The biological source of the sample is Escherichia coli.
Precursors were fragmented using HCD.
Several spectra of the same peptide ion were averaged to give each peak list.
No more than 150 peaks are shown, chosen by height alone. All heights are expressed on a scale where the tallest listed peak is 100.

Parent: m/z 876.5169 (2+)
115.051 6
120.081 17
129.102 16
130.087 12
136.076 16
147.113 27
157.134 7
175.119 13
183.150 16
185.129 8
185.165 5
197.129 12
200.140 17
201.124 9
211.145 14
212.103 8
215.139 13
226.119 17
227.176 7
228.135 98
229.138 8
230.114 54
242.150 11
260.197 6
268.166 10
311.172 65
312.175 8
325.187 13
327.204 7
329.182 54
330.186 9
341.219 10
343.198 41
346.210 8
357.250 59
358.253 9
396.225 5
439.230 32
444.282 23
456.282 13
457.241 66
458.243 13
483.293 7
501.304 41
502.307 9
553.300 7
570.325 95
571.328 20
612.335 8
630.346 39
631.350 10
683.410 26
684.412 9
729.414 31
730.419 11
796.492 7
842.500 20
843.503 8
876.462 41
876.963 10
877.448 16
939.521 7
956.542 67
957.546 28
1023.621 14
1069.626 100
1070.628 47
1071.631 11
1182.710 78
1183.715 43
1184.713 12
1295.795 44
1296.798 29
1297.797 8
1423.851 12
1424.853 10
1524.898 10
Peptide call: (carb)-AITQLILNLVEGSPIK (high)
Calculated mass: 1751.0193 Da | Matched intensity: 90% | Source protein: Bifunctional polymyxin resistance protein ArnA (arnA, P77398) | Taxon: Escherichia coli | Stretches of unproven order: none
Explained peaks: 147.113 [y1] | 260.197 [y2] | 357.250 [y3] | 444.282 [y4] | 501.304 [y5] | 630.346 [y6] | 729.414 [y7] | 842.500 [y8] | 956.542 [y9] | 1069.626 [y10] | 1182.710 [y11] | 1295.795 [y12] | 1423.851 [y13] | 1524.898 [y14] | 115.051 [b1] | 228.135 [b2] | 329.182 [b3] | 457.241 [b4] | 570.325 [b5] | 683.410 [b6] | 796.492 [b7] | 1023.621 [b9] | 129.102 [y1-18] | 130.087 [y1-17] | 483.293 [y5-18] | 612.335 [y6-18] | 939.521 [y9-17] | 311.172 [b3-18] | 439.230 [b4-18] | 553.300 [b5-17] | 200.140 [a2] | 183.150 [internal PI-28] | 197.129 [internal IT-18] | 211.145 [internal PI] | 212.103 [internal TQ-18] | 215.139 [internal IT] | 227.176 [internal LI] | 230.114 [internal TQ] | 242.150 [internal QL] | 325.187 [internal ITQ-18] | 327.204 [internal NLV] | 341.219 [internal ILN] | 343.198 [internal ITQ] | 456.282 [internal ITQL] | 229.138 [b2 13C] | 312.175 [b3-18 13C] | 330.186 [b3 13C] | 358.253 [y3 13C] | 458.243 [b4 13C] | 502.307 [y5 13C] | 571.328 [b5 13C] | 631.350 [y6 13C] | 684.412 [b6 13C] | 730.419 [y7 13C] | 843.503 [y8 13C] | 957.546 [y9 13C] | 1070.628 [y10 13C] | 1071.631 [y10 13C2] | 1183.715 [y11 13C] | 1184.713 [y11 13C2] | 1296.798 [y12 13C] | 1297.797 [y12 13C2] | 1424.853 [y13 13C]